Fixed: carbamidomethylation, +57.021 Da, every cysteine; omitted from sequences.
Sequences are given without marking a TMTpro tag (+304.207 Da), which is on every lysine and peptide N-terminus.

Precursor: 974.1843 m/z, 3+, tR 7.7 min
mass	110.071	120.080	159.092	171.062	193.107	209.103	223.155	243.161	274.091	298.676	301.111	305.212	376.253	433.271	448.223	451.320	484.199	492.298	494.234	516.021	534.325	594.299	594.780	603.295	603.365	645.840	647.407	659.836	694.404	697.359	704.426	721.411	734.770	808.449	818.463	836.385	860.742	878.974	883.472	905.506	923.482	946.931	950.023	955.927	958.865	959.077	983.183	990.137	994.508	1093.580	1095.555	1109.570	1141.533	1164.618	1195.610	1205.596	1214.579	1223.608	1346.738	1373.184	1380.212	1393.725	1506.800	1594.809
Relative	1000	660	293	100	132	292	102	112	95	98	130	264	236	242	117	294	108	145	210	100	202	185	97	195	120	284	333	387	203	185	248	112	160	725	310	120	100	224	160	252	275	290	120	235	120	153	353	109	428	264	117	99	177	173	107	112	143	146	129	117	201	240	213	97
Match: QTIGNSCGTIGLIHAVAN[Deamidated]NQDK
Confidence: probable
Formula: C111[13C]14H208N32[15N]4O41S | Error: -2.0 ppm | Share of listed intensity explained: 48% | Source protein: Ubiquitin carboxyl-terminal hydrolase isozyme L1 (UCHL1, P09936) | Taxon: Homo sapiens | Stretches of unproven order: C7-T9, I10-G11, I13-H14, Q20-D21
Peak annotations:
Imm-H	110.071
int HA	209.103
intact tag	305.212
b1	433.271
y1	451.320
b2	534.325
b3	647.407
y3	694.404
b4	704.426
y4	808.449
b5	818.463
b14^2	878.974
b6	905.506
y5	923.482
y6	994.508
y7	1093.580
y8	1164.618
a9	1195.610
b9-H2O	1205.596
b9	1223.608
b11	1393.725
b12	1506.800

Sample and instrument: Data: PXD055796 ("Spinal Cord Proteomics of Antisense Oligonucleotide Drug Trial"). Material from Homo sapiens was analysed. Sample details: run type: fraction series; material: spinal cord tissue; extract: high-pH reversed-phase peptide fraction; fraction: 87. Proteolysis was carried out with trypsin. Peptides were fragmented with HCD and the spectra were recorded on Orbitrap Astral.